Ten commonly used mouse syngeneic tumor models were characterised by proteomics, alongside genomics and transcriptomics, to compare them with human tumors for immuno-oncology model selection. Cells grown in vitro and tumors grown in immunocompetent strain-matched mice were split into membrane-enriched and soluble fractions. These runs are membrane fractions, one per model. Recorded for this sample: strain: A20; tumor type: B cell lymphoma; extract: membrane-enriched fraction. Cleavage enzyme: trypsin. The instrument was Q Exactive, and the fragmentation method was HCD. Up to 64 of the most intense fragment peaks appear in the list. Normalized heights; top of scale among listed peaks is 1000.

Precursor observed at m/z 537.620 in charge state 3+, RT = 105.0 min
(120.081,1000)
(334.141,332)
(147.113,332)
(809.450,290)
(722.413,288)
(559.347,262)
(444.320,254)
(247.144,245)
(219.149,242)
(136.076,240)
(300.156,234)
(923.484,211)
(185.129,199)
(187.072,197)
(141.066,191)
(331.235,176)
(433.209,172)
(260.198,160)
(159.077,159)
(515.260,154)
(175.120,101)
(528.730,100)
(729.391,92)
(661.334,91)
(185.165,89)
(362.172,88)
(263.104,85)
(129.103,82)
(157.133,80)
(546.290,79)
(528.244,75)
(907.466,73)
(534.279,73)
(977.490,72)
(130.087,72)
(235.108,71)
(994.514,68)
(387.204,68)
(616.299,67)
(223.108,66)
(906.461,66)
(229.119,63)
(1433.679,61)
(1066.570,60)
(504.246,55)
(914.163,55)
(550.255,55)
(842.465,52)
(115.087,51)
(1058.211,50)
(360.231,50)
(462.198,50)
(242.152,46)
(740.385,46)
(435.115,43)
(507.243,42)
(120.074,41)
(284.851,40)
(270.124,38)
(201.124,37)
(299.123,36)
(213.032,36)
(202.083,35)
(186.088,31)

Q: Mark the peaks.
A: 147.113 [y(1) +K], 260.198 [y(2) +I], 331.235 [y(3) +A], 444.320 [y(4) +L], 559.347 [y(5) +D], 722.413 [y(6) +Y], 809.450 [y(7) +S], 923.484 [y(8) +N], 994.514 [y(9) +A], 187.072 [b(2) +AD], 334.141 [b(3) +F], 433.209 [b(4) +V], 546.290 [b(5) +L], 129.103 [y(1)-18], 130.087 [y(1)-17], 906.461 [y(8)-17], 977.490 [y(9)-17], 159.077 [a(2)], 157.133 [internal LA-28], 185.129 [internal LA], 186.088 [internal AN], 201.124 [internal DL-28], 202.083 [internal NS], 219.149 [internal FV-28], 229.119 [internal DL], 235.108 [internal DF-28], 247.144 [internal FV], 263.104 [internal DF], 300.156 [internal DLA], 360.231 [internal FVL], 362.172 [internal DFV], 120.081 [imm(F)], 136.076 [imm(Y)], 907.466 [y(8)-17 isotope]

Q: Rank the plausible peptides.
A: ADFVLAANSYDLAIK
Chance of being right: 0.99
Close rivals: -